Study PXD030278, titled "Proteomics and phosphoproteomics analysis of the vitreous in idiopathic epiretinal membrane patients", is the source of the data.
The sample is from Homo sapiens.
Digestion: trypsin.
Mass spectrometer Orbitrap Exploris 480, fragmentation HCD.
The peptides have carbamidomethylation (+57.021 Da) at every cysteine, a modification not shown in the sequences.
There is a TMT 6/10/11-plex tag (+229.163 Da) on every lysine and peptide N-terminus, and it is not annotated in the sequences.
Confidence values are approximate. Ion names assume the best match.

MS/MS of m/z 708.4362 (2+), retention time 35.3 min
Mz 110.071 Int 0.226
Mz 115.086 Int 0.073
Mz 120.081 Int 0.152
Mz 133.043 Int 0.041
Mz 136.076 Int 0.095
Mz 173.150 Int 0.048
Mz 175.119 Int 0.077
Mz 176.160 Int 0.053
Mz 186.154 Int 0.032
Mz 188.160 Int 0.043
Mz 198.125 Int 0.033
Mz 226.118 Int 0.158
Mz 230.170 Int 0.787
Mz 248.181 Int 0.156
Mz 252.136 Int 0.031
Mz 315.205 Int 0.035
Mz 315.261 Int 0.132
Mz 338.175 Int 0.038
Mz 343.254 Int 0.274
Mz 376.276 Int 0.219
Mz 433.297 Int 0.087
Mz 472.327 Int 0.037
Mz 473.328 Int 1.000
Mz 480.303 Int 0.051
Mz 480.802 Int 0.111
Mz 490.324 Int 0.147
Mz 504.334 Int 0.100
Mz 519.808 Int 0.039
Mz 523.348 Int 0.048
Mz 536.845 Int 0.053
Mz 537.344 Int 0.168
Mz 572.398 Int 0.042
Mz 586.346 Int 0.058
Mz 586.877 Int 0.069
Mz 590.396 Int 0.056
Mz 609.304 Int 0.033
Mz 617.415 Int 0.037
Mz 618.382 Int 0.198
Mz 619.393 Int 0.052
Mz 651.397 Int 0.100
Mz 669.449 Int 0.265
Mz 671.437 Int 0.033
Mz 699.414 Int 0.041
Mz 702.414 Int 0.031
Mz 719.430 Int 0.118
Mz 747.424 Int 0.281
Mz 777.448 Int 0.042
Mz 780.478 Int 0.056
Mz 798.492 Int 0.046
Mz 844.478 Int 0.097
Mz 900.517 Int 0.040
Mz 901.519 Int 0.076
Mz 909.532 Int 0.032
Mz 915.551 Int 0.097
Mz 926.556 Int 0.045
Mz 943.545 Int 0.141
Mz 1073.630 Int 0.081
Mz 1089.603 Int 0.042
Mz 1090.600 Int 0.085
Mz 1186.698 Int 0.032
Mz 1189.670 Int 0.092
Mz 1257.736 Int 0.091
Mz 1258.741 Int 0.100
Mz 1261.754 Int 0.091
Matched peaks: 473.328 y2, 230.170 tag ion, 747.424 b4, 343.254 b1, 669.449 y4, 376.276 y1, 618.382 b3, 120.081 imm. F, 490.324 b2, 943.545 b6, 315.261 a1, 719.430 a4, 915.551 a6, 844.478 b5, 1073.630 y7, 780.478 y5-H2O, 798.492 y5, 926.556 y6, 572.398 y3, 909.532 y6-NH3
Candidates, best first:
1) LFQEPVPK, probability 99%
Elemental formula: C62[13C]8H112N12[15N]2O16
Theoretical neutral mass: 1414.8590 Da
Precursor error: -0.8 ppm
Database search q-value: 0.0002
Precursor neutral mass: 1414.858 Da
Order not shown by the fragments: none